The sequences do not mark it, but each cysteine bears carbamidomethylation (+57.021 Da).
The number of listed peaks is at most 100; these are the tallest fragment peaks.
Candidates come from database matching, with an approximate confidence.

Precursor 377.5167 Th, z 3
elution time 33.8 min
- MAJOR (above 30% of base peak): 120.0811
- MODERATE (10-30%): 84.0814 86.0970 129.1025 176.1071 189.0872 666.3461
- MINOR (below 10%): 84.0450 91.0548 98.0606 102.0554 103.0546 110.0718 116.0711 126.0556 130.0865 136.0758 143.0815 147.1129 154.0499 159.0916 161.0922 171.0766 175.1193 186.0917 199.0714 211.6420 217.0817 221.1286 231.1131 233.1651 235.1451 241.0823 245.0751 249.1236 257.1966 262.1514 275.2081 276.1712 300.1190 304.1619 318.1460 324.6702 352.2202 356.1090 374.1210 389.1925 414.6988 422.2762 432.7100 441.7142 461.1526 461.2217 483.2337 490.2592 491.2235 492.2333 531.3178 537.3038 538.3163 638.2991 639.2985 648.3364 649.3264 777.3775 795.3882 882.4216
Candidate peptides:
  FTSEEDFKK, probability 99%
Calculated monoisotopic mass: 1129.5292 Da
Precursor error: -0.8 ppm
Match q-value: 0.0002
From protein: Acetyl-coenzyme A ligase (PBR_2326, D8DU55)
Protein positions: 11-19
Organism: Segatella baroniae
Fragment assignments:
* 147.1129 = y1 +K
* 275.2081 = y2 +K
* 422.2762 = y3 +F
* 211.6420 = y3 2+
* 537.3038 = y4 +D
* 666.3461 = y5 +E
* 795.3882 = y6 +E
* 882.4216 = y7 +S
* 441.7142 = y7 2+
* 492.2333 = y8 2+ +T
* 249.1236 = b2 +FT
* 129.1025 = y1-H2O
* 130.0865 = y1-NH3
* 257.1966 = y2-H2O
* 648.3364 = y5-H2O
* 649.3264 = y5-NH3
* 324.6702 = y5-H2O 2+
* 777.3775 = y6-H2O
* 389.1925 = y6-H2O 2+
* 432.7100 = y7-H2O 2+
* 483.2337 = y8-H2O 2+
* 231.1131 = b2-H2O
* 318.1460 = b3-H2O
* 221.1286 = a2
* 161.0922 = int TS-CO
* 171.0766 = int TS-H2O
* 189.0872 = int TS
* 199.0714 = int SE-H2O
* 217.0817 = int SE
* 245.0751 = int ED
* 276.1712 = int FK
* 356.1090 = int EED-H2O
* 374.1210 = int EED
* 461.1526 = int SEED
* 84.0450 = Imm-E-H2O
* 84.0814 = Imm-K-NH3
* 102.0554 = Imm-E
* 120.0811 = Imm-F

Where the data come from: Material from Segatella baroniae B14 was analysed. Experimental condition: strain: B14; material: cells; medium: M2-B. Enzyme: trypsin. Acquisition: HCD on Q Exactive HF.